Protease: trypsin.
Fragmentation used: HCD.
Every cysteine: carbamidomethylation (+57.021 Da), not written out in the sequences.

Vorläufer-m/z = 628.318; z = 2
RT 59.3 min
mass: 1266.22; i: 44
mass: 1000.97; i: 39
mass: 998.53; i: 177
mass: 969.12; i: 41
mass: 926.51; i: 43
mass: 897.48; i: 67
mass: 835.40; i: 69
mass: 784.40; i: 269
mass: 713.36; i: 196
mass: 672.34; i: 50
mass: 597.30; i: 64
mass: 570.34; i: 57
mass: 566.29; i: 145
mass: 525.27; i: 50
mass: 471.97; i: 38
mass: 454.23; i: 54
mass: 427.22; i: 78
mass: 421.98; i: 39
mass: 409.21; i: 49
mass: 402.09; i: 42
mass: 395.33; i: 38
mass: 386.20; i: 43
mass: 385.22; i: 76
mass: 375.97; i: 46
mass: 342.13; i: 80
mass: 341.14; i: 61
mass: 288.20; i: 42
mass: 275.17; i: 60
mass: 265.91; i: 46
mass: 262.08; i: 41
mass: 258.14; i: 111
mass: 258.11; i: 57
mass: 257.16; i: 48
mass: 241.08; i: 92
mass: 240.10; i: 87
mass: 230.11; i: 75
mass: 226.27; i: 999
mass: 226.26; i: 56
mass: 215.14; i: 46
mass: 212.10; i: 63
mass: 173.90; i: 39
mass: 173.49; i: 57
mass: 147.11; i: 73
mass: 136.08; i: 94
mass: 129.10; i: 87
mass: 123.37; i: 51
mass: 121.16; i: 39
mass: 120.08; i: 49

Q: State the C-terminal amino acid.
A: K, lysine.

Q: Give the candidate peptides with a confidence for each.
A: {"QETLAFYQQK": "very high, 99%"}

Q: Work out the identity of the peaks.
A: 120.08 -> Imm-F, 129.10 -> y1-H2O+, 136.08 -> Imm-Y, 147.11 -> y1+, 215.14 -> internal-TL, 230.11 -> a2+, 240.10 -> b2-H2O+, 241.08 -> b2-NH3+, 257.16 -> y2-H2O+, 258.11 -> b2+, 258.14 -> y2-NH3+, 275.17 -> y2+, 341.14 -> b3-H2O+, 342.13 -> b3-NH3+, 385.22 -> y3-H2O+, 386.20 -> y3-NH3+, 454.23 -> b4-H2O+, 525.27 -> b5-H2O+, 566.29 -> y4+, 672.34 -> b6-H2O+, 713.36 -> y5+, 784.40 -> y6+, 835.40 -> b7-H2O+, 897.48 -> y7+, 998.53 -> y8+

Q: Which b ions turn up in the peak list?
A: b2.

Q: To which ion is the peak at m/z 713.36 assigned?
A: For m/z 713.36, the assignment is y5+: the last 5 residues (FYQQK), charge 1+.

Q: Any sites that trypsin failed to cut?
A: Missed sites: 0.

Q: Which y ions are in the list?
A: y1, y2, y4, y5, y6, y7 and y8.